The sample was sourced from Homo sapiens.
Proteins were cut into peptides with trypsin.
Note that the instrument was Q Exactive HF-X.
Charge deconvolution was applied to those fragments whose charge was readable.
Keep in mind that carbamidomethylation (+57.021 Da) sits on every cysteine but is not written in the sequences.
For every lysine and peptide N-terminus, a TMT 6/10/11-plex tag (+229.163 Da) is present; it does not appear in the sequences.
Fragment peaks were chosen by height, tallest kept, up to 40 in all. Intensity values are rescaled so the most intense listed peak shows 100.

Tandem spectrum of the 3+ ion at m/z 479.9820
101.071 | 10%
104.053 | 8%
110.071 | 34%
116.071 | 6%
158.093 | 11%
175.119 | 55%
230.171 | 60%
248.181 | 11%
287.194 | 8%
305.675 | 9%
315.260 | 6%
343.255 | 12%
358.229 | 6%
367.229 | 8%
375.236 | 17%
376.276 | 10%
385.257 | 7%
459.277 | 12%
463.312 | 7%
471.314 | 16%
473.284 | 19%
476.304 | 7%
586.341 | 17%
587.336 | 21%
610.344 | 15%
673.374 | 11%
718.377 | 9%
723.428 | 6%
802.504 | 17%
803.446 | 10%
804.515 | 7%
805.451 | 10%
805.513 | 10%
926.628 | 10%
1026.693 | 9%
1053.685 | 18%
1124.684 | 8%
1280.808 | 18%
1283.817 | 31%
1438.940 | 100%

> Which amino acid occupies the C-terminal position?
Arginine (R)

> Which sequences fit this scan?
LQPKQPLR
Estimated confidence: 99%

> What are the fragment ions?
101.071 immonium Q, 158.093 y1-NH3, 175.119 y1, 230.171 whole tag, 315.260 a1, 343.255 b1, 385.257 y3, 463.312 b4 2+, 471.314 b2, 1053.685 b5

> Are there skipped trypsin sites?
1: after K4.

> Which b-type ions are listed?
b1, b2, b4 and b5.

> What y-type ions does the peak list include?
y1 and y3.

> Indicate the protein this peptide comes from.
Mediator of RNA polymerase II transcription subunit 16 (MED16, Q9Y2X0), residues 742 to 749.